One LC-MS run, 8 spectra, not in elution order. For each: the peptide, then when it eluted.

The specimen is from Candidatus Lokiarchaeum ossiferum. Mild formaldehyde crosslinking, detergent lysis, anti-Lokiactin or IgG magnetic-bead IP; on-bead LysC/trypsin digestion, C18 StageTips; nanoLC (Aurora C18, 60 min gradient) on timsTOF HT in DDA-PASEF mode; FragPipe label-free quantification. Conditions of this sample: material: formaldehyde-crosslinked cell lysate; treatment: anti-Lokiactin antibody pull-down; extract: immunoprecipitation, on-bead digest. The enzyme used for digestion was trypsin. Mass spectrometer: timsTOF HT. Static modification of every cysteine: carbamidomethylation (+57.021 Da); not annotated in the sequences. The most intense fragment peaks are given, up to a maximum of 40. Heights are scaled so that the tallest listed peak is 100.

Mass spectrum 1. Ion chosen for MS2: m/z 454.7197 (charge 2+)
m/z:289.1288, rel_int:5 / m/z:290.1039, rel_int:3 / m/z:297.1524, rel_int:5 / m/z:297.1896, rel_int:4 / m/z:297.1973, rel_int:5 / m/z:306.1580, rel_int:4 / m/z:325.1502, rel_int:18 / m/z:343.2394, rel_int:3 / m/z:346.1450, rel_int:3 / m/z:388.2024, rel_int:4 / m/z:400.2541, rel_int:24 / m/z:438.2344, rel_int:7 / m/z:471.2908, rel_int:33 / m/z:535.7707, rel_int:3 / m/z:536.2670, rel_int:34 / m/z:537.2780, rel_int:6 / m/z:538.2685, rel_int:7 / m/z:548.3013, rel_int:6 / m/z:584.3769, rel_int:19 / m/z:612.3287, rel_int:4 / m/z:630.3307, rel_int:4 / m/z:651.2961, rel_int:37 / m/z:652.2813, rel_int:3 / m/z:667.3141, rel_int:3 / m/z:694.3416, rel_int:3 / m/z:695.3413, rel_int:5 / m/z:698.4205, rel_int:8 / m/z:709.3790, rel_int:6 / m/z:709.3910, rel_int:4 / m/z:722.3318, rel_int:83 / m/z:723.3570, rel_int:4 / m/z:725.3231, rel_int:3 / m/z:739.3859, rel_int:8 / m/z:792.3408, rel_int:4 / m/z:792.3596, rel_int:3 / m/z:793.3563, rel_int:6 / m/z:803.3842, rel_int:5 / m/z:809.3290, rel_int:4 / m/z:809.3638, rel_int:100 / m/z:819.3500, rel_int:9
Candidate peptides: {"VSADMVMR": "99%"}
Labelled peaks:
m/z:289.1288, rel_int:5, id:y2-NH3 / m/z:290.1039, rel_int:3, id:n/a / m/z:297.1524, rel_int:5, id:n/a / m/z:297.1896, rel_int:4, id:n/a / m/z:297.1973, rel_int:5, id:n/a / m/z:306.1580, rel_int:4, id:y2 / m/z:325.1502, rel_int:18, id:n/a / m/z:343.2394, rel_int:3, id:n/a / m/z:346.1450, rel_int:3, id:internal-DMV / m/z:388.2024, rel_int:4, id:y3-NH3 / m/z:400.2541, rel_int:24, id:n/a / m/z:438.2344, rel_int:7, id:n/a / m/z:471.2908, rel_int:33, id:n/a / m/z:535.7707, rel_int:3, id:n/a / m/z:536.2670, rel_int:34, id:y4 / m/z:537.2780, rel_int:6, id:n/a / m/z:538.2685, rel_int:7, id:n/a / m/z:548.3013, rel_int:6, id:n/a / m/z:584.3769, rel_int:19, id:n/a / m/z:612.3287, rel_int:4, id:n/a / m/z:630.3307, rel_int:4, id:n/a / m/z:651.2961, rel_int:37, id:y5 / m/z:652.2813, rel_int:3, id:n/a / m/z:667.3141, rel_int:3, id:n/a / m/z:694.3416, rel_int:3, id:n/a / m/z:695.3413, rel_int:5, id:n/a / m/z:698.4205, rel_int:8, id:n/a / m/z:709.3790, rel_int:6, id:n/a / m/z:709.3910, rel_int:4, id:n/a / m/z:722.3318, rel_int:83, id:y6 / m/z:723.3570, rel_int:4, id:n/a / m/z:725.3231, rel_int:3, id:n/a / m/z:739.3859, rel_int:8, id:n/a / m/z:792.3408, rel_int:4, id:y7-NH3 / m/z:792.3596, rel_int:3, id:n/a / m/z:793.3563, rel_int:6, id:n/a / m/z:803.3842, rel_int:5, id:n/a / m/z:809.3290, rel_int:4, id:n/a / m/z:809.3638, rel_int:100, id:y7 / m/z:819.3500, rel_int:9, id:n/a
RT: 28.8 min

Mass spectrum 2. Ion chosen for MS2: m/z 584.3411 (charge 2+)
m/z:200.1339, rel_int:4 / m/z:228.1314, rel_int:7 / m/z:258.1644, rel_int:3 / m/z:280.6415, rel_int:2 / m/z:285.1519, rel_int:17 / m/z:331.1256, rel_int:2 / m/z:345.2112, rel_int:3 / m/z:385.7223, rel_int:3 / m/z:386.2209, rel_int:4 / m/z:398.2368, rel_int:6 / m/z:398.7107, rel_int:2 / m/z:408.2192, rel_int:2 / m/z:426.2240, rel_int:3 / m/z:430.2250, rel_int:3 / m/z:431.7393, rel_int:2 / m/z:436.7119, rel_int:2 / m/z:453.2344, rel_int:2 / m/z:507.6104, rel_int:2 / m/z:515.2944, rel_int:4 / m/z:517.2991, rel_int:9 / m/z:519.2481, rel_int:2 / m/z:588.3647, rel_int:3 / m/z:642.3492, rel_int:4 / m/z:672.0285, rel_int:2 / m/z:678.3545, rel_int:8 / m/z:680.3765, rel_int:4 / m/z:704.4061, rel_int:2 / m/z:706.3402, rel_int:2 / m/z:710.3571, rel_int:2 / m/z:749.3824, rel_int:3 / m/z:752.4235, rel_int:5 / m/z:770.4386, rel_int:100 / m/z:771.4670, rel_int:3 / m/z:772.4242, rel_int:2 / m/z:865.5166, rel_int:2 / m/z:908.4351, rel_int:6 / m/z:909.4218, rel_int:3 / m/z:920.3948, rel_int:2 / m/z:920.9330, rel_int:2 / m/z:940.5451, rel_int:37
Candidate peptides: {"NIGIPGVTAPTK": "99%"}
Labelled peaks:
m/z:200.1339, rel_int:4, id:n/a / m/z:228.1314, rel_int:7, id:b2 / m/z:258.1644, rel_int:3, id:n/a / m/z:280.6415, rel_int:2, id:n/a / m/z:285.1519, rel_int:17, id:b3 / m/z:331.1256, rel_int:2, id:n/a / m/z:345.2112, rel_int:3, id:y3 / m/z:385.7223, rel_int:3, id:y8²⁺ / m/z:386.2209, rel_int:4, id:n/a / m/z:398.2368, rel_int:6, id:b4 / m/z:398.7107, rel_int:2, id:n/a / m/z:408.2192, rel_int:2, id:n/a / m/z:426.2240, rel_int:3, id:n/a / m/z:430.2250, rel_int:3, id:n/a / m/z:431.7393, rel_int:2, id:n/a / m/z:436.7119, rel_int:2, id:n/a / m/z:453.2344, rel_int:2, id:n/a / m/z:507.6104, rel_int:2, id:n/a / m/z:515.2944, rel_int:4, id:n/a / m/z:517.2991, rel_int:9, id:y5 / m/z:519.2481, rel_int:2, id:n/a / m/z:588.3647, rel_int:3, id:n/a / m/z:642.3492, rel_int:4, id:n/a / m/z:672.0285, rel_int:2, id:n/a / m/z:678.3545, rel_int:8, id:n/a / m/z:680.3765, rel_int:4, id:n/a / m/z:704.4061, rel_int:2, id:n/a / m/z:706.3402, rel_int:2, id:n/a / m/z:710.3571, rel_int:2, id:n/a / m/z:749.3824, rel_int:3, id:n/a / m/z:752.4235, rel_int:5, id:b8 / m/z:770.4386, rel_int:100, id:y8 / m/z:771.4670, rel_int:3, id:n/a / m/z:772.4242, rel_int:2, id:n/a / m/z:865.5166, rel_int:2, id:y9-H2O / m/z:908.4351, rel_int:6, id:n/a / m/z:909.4218, rel_int:3, id:n/a / m/z:920.3948, rel_int:2, id:n/a / m/z:920.9330, rel_int:2, id:n/a / m/z:940.5451, rel_int:37, id:y10
RT: 41.0 min

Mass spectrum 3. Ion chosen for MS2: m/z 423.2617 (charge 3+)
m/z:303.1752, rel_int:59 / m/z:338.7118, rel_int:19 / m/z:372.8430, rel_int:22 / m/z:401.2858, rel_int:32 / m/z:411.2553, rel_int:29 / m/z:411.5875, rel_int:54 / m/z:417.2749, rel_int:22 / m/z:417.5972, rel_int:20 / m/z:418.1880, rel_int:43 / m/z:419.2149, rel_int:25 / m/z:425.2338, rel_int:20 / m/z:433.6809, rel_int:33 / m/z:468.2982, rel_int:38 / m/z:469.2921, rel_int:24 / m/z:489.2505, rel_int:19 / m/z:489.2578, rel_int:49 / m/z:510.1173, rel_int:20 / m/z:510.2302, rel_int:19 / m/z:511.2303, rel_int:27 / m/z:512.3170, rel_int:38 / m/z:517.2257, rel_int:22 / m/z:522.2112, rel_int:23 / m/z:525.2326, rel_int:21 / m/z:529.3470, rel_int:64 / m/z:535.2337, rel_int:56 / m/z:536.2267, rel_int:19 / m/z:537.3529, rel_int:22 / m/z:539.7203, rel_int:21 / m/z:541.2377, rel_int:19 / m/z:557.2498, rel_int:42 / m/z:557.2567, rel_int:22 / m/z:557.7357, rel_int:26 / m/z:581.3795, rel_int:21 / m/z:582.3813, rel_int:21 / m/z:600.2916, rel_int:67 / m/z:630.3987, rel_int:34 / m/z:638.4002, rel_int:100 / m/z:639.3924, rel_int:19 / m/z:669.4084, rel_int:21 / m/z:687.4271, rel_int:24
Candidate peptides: {"IRPTLGTQILR": "99%"}
Labelled peaks:
m/z:303.1752, rel_int:59, id:n/a / m/z:338.7118, rel_int:19, id:n/a / m/z:372.8430, rel_int:22, id:n/a / m/z:401.2858, rel_int:32, id:y3 / m/z:411.2553, rel_int:29, id:n/a / m/z:411.5875, rel_int:54, id:n/a / m/z:417.2749, rel_int:22, id:n/a / m/z:417.5972, rel_int:20, id:p-NH3³⁺ / m/z:418.1880, rel_int:43, id:n/a / m/z:419.2149, rel_int:25, id:n/a / m/z:425.2338, rel_int:20, id:n/a / m/z:433.6809, rel_int:33, id:n/a / m/z:468.2982, rel_int:38, id:b4 / m/z:469.2921, rel_int:24, id:n/a / m/z:489.2505, rel_int:19, id:n/a / m/z:489.2578, rel_int:49, id:n/a / m/z:510.1173, rel_int:20, id:n/a / m/z:510.2302, rel_int:19, id:n/a / m/z:511.2303, rel_int:27, id:n/a / m/z:512.3170, rel_int:38, id:y4-NH3 / m/z:517.2257, rel_int:22, id:n/a / m/z:522.2112, rel_int:23, id:n/a / m/z:525.2326, rel_int:21, id:n/a / m/z:529.3470, rel_int:64, id:y4 / m/z:535.2337, rel_int:56, id:n/a / m/z:536.2267, rel_int:19, id:n/a / m/z:537.3529, rel_int:22, id:n/a / m/z:539.7203, rel_int:21, id:n/a / m/z:541.2377, rel_int:19, id:n/a / m/z:557.2498, rel_int:42, id:n/a / m/z:557.2567, rel_int:22, id:n/a / m/z:557.7357, rel_int:26, id:n/a / m/z:581.3795, rel_int:21, id:b5 / m/z:582.3813, rel_int:21, id:n/a / m/z:600.2916, rel_int:67, id:n/a / m/z:630.3987, rel_int:34, id:y5 / m/z:638.4002, rel_int:100, id:b6 / m/z:639.3924, rel_int:19, id:n/a / m/z:669.4084, rel_int:21, id:y6-H2O / m/z:687.4271, rel_int:24, id:y6
RT: 36.9 min

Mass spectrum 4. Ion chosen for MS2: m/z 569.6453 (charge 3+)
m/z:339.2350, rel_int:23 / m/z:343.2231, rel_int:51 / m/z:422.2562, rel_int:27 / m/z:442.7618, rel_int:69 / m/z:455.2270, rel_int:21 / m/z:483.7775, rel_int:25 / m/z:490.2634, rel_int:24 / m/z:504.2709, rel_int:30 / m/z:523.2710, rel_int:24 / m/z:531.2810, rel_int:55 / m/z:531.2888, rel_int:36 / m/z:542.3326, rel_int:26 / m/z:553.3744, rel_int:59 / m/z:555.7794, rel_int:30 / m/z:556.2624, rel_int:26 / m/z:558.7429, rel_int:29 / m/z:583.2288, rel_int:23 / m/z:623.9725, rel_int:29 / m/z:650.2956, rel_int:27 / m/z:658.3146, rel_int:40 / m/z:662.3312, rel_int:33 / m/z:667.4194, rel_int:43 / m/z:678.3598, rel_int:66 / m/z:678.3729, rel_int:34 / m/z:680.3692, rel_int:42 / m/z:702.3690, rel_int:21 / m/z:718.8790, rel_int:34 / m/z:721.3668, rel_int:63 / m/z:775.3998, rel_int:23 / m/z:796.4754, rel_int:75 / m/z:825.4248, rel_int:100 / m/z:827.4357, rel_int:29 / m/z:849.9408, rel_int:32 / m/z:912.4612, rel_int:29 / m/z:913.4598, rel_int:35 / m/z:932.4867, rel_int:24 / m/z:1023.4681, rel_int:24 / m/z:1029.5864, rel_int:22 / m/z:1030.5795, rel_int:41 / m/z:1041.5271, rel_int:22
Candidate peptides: {"KPITLNQSFFNLER": "99%"}
Labelled peaks:
m/z:339.2350, rel_int:23, id:b3 / m/z:343.2231, rel_int:51, id:n/a / m/z:422.2562, rel_int:27, id:n/a / m/z:442.7618, rel_int:69, id:n/a / m/z:455.2270, rel_int:21, id:n/a / m/z:483.7775, rel_int:25, id:n/a / m/z:490.2634, rel_int:24, id:n/a / m/z:504.2709, rel_int:30, id:n/a / m/z:523.2710, rel_int:24, id:n/a / m/z:531.2810, rel_int:55, id:n/a / m/z:531.2888, rel_int:36, id:y4 / m/z:542.3326, rel_int:26, id:n/a / m/z:553.3744, rel_int:59, id:b5 / m/z:555.7794, rel_int:30, id:n/a / m/z:556.2624, rel_int:26, id:n/a / m/z:558.7429, rel_int:29, id:n/a / m/z:583.2288, rel_int:23, id:n/a / m/z:623.9725, rel_int:29, id:n/a / m/z:650.2956, rel_int:27, id:n/a / m/z:658.3146, rel_int:40, id:n/a / m/z:662.3312, rel_int:33, id:n/a / m/z:667.4194, rel_int:43, id:b6 / m/z:678.3598, rel_int:66, id:y5 / m/z:678.3729, rel_int:34, id:n/a / m/z:680.3692, rel_int:42, id:n/a / m/z:702.3690, rel_int:21, id:n/a / m/z:718.8790, rel_int:34, id:n/a / m/z:721.3668, rel_int:63, id:n/a / m/z:775.3998, rel_int:23, id:n/a / m/z:796.4754, rel_int:75, id:n/a / m/z:825.4248, rel_int:100, id:y6 / m/z:827.4357, rel_int:29, id:n/a / m/z:849.9408, rel_int:32, id:n/a / m/z:912.4612, rel_int:29, id:y7 / m/z:913.4598, rel_int:35, id:n/a / m/z:932.4867, rel_int:24, id:n/a / m/z:1023.4681, rel_int:24, id:n/a / m/z:1029.5864, rel_int:22, id:b9 / m/z:1030.5795, rel_int:41, id:n/a / m/z:1041.5271, rel_int:22, id:n/a
RT: 48.6 min

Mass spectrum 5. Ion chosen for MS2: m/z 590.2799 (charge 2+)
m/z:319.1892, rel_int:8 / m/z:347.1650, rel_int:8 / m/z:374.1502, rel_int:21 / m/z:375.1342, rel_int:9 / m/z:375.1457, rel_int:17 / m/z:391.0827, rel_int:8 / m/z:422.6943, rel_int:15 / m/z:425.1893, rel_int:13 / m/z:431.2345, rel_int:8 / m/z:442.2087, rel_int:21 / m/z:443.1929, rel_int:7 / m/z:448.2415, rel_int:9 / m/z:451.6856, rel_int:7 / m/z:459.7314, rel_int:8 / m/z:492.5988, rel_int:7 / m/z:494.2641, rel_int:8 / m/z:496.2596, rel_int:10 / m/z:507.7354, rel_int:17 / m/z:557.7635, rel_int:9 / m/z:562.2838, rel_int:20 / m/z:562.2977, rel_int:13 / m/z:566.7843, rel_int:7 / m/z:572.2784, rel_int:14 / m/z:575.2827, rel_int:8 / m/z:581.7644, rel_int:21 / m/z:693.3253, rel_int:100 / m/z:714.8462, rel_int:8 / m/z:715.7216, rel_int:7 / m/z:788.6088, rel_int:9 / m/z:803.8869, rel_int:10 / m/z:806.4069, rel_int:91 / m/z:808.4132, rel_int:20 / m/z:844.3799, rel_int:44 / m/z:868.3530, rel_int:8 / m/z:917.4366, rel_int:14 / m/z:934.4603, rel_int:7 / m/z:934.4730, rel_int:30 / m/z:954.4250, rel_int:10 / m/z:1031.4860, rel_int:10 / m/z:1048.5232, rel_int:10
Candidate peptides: {"MNQIMNETAK": "99%"}
Labelled peaks:
m/z:319.1892, rel_int:8, id:n/a / m/z:347.1650, rel_int:8, id:y6²⁺ / m/z:374.1502, rel_int:21, id:b3 / m/z:375.1342, rel_int:9, id:internal-MNE / m/z:375.1457, rel_int:17, id:n/a / m/z:391.0827, rel_int:8, id:n/a / m/z:422.6943, rel_int:15, id:n/a / m/z:425.1893, rel_int:13, id:n/a / m/z:431.2345, rel_int:8, id:n/a / m/z:442.2087, rel_int:21, id:n/a / m/z:443.1929, rel_int:7, id:n/a / m/z:448.2415, rel_int:9, id:y4 / m/z:451.6856, rel_int:7, id:n/a / m/z:459.7314, rel_int:8, id:n/a / m/z:492.5988, rel_int:7, id:n/a / m/z:494.2641, rel_int:8, id:n/a / m/z:496.2596, rel_int:10, id:n/a / m/z:507.7354, rel_int:17, id:n/a / m/z:557.7635, rel_int:9, id:n/a / m/z:562.2838, rel_int:20, id:y5 / m/z:562.2977, rel_int:13, id:n/a / m/z:566.7843, rel_int:7, id:n/a / m/z:572.2784, rel_int:14, id:n/a / m/z:575.2827, rel_int:8, id:n/a / m/z:581.7644, rel_int:21, id:p-NH3²⁺ / m/z:693.3253, rel_int:100, id:y6 / m/z:714.8462, rel_int:8, id:n/a / m/z:715.7216, rel_int:7, id:n/a / m/z:788.6088, rel_int:9, id:n/a / m/z:803.8869, rel_int:10, id:n/a / m/z:806.4069, rel_int:91, id:y7 / m/z:808.4132, rel_int:20, id:n/a / m/z:844.3799, rel_int:44, id:n/a / m/z:868.3530, rel_int:8, id:n/a / m/z:917.4366, rel_int:14, id:y8-NH3 / m/z:934.4603, rel_int:7, id:y8 / m/z:934.4730, rel_int:30, id:n/a / m/z:954.4250, rel_int:10, id:n/a / m/z:1031.4860, rel_int:10, id:y9-NH3 / m/z:1048.5232, rel_int:10, id:y9
RT: 24.6 min

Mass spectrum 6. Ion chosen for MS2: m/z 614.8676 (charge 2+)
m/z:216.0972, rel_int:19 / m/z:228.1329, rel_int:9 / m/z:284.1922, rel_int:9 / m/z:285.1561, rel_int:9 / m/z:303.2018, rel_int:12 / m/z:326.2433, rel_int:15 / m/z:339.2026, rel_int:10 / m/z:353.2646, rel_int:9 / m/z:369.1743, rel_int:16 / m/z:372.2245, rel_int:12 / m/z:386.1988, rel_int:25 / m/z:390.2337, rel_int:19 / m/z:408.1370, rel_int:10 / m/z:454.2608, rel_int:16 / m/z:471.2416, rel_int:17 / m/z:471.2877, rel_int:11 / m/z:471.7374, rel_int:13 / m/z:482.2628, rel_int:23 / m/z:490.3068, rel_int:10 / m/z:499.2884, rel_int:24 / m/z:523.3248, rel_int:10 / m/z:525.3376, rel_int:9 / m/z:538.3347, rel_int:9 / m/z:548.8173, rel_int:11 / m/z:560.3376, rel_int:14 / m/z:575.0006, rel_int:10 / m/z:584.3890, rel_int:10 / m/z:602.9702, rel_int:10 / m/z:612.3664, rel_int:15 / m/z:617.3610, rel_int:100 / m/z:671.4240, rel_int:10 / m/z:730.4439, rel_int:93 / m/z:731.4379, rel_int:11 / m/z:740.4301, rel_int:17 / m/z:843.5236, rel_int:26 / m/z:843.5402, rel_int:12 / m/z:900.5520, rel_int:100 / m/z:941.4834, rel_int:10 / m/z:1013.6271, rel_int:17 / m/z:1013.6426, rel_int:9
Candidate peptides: {"TNLGLLGAVSVGK": "99%"}
Labelled peaks:
m/z:216.0972, rel_int:19, id:b2 / m/z:228.1329, rel_int:9, id:internal-NL / m/z:284.1922, rel_int:9, id:n/a / m/z:285.1561, rel_int:9, id:internal-NLG / m/z:303.2018, rel_int:12, id:y3 / m/z:326.2433, rel_int:15, id:n/a / m/z:339.2026, rel_int:10, id:n/a / m/z:353.2646, rel_int:9, id:n/a / m/z:369.1743, rel_int:16, id:b4-NH3 / m/z:372.2245, rel_int:12, id:y4-H2O / m/z:386.1988, rel_int:25, id:b4 / m/z:390.2337, rel_int:19, id:y4 / m/z:408.1370, rel_int:10, id:n/a / m/z:454.2608, rel_int:16, id:n/a / m/z:471.2416, rel_int:17, id:n/a / m/z:471.2877, rel_int:11, id:y5-H2O / m/z:471.7374, rel_int:13, id:n/a / m/z:482.2628, rel_int:23, id:b5-NH3 / m/z:490.3068, rel_int:10, id:n/a / m/z:499.2884, rel_int:24, id:b5 / m/z:523.3248, rel_int:10, id:n/a / m/z:525.3376, rel_int:9, id:n/a / m/z:538.3347, rel_int:9, id:n/a / m/z:548.8173, rel_int:11, id:n/a / m/z:560.3376, rel_int:14, id:y6 / m/z:575.0006, rel_int:10, id:n/a / m/z:584.3890, rel_int:10, id:n/a / m/z:602.9702, rel_int:10, id:n/a / m/z:612.3664, rel_int:15, id:b6 / m/z:617.3610, rel_int:100, id:y7 / m/z:671.4240, rel_int:10, id:n/a / m/z:730.4439, rel_int:93, id:y8 / m/z:731.4379, rel_int:11, id:n/a / m/z:740.4301, rel_int:17, id:b8 / m/z:843.5236, rel_int:26, id:y9 / m/z:843.5402, rel_int:12, id:n/a / m/z:900.5520, rel_int:100, id:y10 / m/z:941.4834, rel_int:10, id:n/a / m/z:1013.6271, rel_int:17, id:n/a / m/z:1013.6426, rel_int:9, id:y11
RT: 48.9 min

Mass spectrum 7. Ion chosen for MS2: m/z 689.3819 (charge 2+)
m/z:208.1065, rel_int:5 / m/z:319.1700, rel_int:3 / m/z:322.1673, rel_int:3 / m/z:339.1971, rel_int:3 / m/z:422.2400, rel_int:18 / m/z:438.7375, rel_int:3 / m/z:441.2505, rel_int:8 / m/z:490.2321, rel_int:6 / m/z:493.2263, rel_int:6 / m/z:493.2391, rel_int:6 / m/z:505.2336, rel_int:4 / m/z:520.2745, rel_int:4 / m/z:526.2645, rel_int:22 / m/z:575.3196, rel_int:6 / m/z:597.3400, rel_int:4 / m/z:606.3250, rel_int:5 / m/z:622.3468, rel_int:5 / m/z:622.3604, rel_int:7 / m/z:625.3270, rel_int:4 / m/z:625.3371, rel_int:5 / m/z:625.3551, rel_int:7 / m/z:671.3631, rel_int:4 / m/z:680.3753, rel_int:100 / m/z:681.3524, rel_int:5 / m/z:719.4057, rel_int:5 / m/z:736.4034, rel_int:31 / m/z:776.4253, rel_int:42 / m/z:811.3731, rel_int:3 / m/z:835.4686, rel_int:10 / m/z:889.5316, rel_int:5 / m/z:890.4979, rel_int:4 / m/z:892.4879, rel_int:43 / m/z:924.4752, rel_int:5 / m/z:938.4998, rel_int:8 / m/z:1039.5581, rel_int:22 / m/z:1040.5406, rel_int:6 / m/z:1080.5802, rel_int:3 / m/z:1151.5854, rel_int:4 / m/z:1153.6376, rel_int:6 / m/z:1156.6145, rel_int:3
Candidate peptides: {"QPIFGVNSIFAGK": "99%"}
Labelled peaks:
m/z:208.1065, rel_int:5, id:b2-H2O / m/z:319.1700, rel_int:3, id:n/a / m/z:322.1673, rel_int:3, id:n/a / m/z:339.1971, rel_int:3, id:b3 / m/z:422.2400, rel_int:18, id:y4 / m/z:438.7375, rel_int:3, id:n/a / m/z:441.2505, rel_int:8, id:n/a / m/z:490.2321, rel_int:6, id:n/a / m/z:493.2263, rel_int:6, id:n/a / m/z:493.2391, rel_int:6, id:n/a / m/z:505.2336, rel_int:4, id:n/a / m/z:520.2745, rel_int:4, id:y10²⁺ / m/z:526.2645, rel_int:22, id:b5-NH3 / m/z:575.3196, rel_int:6, id:n/a / m/z:597.3400, rel_int:4, id:n/a / m/z:606.3250, rel_int:5, id:n/a / m/z:622.3468, rel_int:5, id:n/a / m/z:622.3604, rel_int:7, id:y6 / m/z:625.3270, rel_int:4, id:n/a / m/z:625.3371, rel_int:5, id:b6-NH3 / m/z:625.3551, rel_int:7, id:y12²⁺ / m/z:671.3631, rel_int:4, id:n/a / m/z:680.3753, rel_int:100, id:p-H2O²⁺ / m/z:681.3524, rel_int:5, id:n/a / m/z:719.4057, rel_int:5, id:n/a / m/z:736.4034, rel_int:31, id:y7 / m/z:776.4253, rel_int:42, id:n/a / m/z:811.3731, rel_int:3, id:n/a / m/z:835.4686, rel_int:10, id:y8 / m/z:889.5316, rel_int:5, id:n/a / m/z:890.4979, rel_int:4, id:n/a / m/z:892.4879, rel_int:43, id:y9 / m/z:924.4752, rel_int:5, id:n/a / m/z:938.4998, rel_int:8, id:b9-H2O / m/z:1039.5581, rel_int:22, id:y10 / m/z:1040.5406, rel_int:6, id:n/a / m/z:1080.5802, rel_int:3, id:n/a / m/z:1151.5854, rel_int:4, id:n/a / m/z:1153.6376, rel_int:6, id:n/a / m/z:1156.6145, rel_int:3, id:b11-H2O
RT: 54.0 min

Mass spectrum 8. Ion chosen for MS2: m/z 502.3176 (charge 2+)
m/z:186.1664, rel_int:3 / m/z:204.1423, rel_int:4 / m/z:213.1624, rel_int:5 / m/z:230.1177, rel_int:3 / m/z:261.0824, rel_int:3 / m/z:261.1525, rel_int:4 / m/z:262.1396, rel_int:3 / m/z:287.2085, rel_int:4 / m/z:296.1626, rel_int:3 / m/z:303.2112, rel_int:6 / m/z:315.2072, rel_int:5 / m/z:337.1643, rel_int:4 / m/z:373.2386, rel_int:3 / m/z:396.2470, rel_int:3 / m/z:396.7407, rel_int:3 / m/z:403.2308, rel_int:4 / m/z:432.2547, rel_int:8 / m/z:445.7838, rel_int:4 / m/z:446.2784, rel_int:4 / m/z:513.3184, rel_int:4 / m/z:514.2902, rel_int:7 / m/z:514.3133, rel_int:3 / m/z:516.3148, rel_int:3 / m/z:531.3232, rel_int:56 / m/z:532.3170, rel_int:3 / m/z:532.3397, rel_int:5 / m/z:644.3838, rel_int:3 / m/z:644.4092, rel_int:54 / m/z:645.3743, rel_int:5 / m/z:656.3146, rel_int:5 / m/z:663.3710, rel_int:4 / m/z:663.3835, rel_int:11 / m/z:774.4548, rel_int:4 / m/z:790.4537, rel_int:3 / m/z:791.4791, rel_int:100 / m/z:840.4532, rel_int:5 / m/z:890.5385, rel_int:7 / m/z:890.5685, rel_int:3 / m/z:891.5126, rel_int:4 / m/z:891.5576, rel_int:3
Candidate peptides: {"LVFIVERK": "99%"}
Labelled peaks:
m/z:186.1664, rel_int:3, id:n/a / m/z:204.1423, rel_int:4, id:n/a / m/z:213.1624, rel_int:5, id:b2 / m/z:230.1177, rel_int:3, id:n/a / m/z:261.0824, rel_int:3, id:n/a / m/z:261.1525, rel_int:4, id:n/a / m/z:262.1396, rel_int:3, id:n/a / m/z:287.2085, rel_int:4, id:n/a / m/z:296.1626, rel_int:3, id:n/a / m/z:303.2112, rel_int:6, id:y2 / m/z:315.2072, rel_int:5, id:n/a / m/z:337.1643, rel_int:4, id:n/a / m/z:373.2386, rel_int:3, id:n/a / m/z:396.2470, rel_int:3, id:y6²⁺ / m/z:396.7407, rel_int:3, id:n/a / m/z:403.2308, rel_int:4, id:n/a / m/z:432.2547, rel_int:8, id:y3 / m/z:445.7838, rel_int:4, id:y7²⁺ / m/z:446.2784, rel_int:4, id:n/a / m/z:513.3184, rel_int:4, id:y4-H2O / m/z:514.2902, rel_int:7, id:y4-NH3 / m/z:514.3133, rel_int:3, id:n/a / m/z:516.3148, rel_int:3, id:n/a / m/z:531.3232, rel_int:56, id:y4 / m/z:532.3170, rel_int:3, id:n/a / m/z:532.3397, rel_int:5, id:n/a / m/z:644.3838, rel_int:3, id:n/a / m/z:644.4092, rel_int:54, id:y5 / m/z:645.3743, rel_int:5, id:n/a / m/z:656.3146, rel_int:5, id:n/a / m/z:663.3710, rel_int:4, id:n/a / m/z:663.3835, rel_int:11, id:n/a / m/z:774.4548, rel_int:4, id:y6-NH3 / m/z:790.4537, rel_int:3, id:n/a / m/z:791.4791, rel_int:100, id:y6 / m/z:840.4532, rel_int:5, id:n/a / m/z:890.5385, rel_int:7, id:y7 / m/z:890.5685, rel_int:3, id:n/a / m/z:891.5126, rel_int:4, id:n/a / m/z:891.5576, rel_int:3, id:n/a
RT: 35.1 min